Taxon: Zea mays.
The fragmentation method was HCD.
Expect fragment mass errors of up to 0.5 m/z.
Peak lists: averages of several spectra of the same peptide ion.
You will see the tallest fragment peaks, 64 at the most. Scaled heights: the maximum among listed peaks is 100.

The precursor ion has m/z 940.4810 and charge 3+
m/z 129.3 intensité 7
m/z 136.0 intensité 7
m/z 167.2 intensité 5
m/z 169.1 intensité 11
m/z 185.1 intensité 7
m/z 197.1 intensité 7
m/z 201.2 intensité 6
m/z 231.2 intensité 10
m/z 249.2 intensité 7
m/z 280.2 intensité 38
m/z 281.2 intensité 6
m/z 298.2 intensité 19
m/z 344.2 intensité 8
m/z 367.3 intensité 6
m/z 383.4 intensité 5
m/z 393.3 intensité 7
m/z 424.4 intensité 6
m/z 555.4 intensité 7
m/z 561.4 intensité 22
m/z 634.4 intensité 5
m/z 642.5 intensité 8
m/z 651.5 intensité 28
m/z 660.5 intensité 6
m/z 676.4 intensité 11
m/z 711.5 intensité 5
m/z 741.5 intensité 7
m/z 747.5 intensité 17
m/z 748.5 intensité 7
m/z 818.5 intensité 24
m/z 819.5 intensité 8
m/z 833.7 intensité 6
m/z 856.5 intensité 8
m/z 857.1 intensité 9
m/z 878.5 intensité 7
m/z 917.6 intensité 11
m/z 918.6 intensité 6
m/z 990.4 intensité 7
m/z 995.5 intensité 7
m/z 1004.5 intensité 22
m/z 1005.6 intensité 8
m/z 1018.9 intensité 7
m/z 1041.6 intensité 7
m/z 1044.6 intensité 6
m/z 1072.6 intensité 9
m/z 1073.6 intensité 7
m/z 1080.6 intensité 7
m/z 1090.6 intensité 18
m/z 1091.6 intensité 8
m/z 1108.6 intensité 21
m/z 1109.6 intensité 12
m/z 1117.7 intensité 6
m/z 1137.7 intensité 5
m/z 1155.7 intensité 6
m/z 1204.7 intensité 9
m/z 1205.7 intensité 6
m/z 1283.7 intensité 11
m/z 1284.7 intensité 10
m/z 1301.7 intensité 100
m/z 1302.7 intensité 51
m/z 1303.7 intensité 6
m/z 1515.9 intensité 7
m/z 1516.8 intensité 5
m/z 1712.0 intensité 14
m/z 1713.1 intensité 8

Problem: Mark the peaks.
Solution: 231.2 = b2-H2O+ | 249.2 = b2+ | 344.2 = b3-H2O+ | 424.4 = y3+ | 561.4 = y4+ | 651.5 = y12++ | 660.5 = y19+++ | 676.4 = y5+ | 747.5 = y6+ | 748.5 = y6+ isotope | 818.5 = y7+ | 819.5 = y7+ isotope | 856.5 = y16++ | 917.6 = y8+ | 918.6 = y8+ isotope | 990.4 = y19++ | 995.5 = b10+ | 1004.5 = y9+ | 1005.6 = y9+ isotope | 1018.9 = y20++ | 1072.6 = b22++ | 1080.6 = a11+ | 1090.6 = b11-H2O+ | 1091.6 = b11-H2O+ isotope | 1108.6 = b11+ | 1109.6 = b11+ isotope | 1117.7 = y10+ | 1204.7 = y11+ | 1205.7 = b12+ | 1283.7 = y12-H2O+ | 1301.7 = y12+ | 1302.7 = y12+ isotope | 1515.9 = y14+ | 1516.8 = y14+ isotope | 1712.0 = y16+ | 1713.1 = y16+ isotope

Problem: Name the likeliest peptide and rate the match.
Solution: FTLSSTM[Oxidation]GPGLPVTIPSLSVAADHYNK
Estimated probability: 0.99

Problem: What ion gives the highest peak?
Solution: The peak at m/z 1301.7 belongs to y12+, i.e. the last 12 residues (PSLSVAADHYNK), charge 1+.

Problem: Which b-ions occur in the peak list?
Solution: b2, b10, b11, b12 and b22.

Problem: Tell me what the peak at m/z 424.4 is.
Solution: m/z 424.4 represents y3+, namely the last 3 residues (YNK), charge 1+.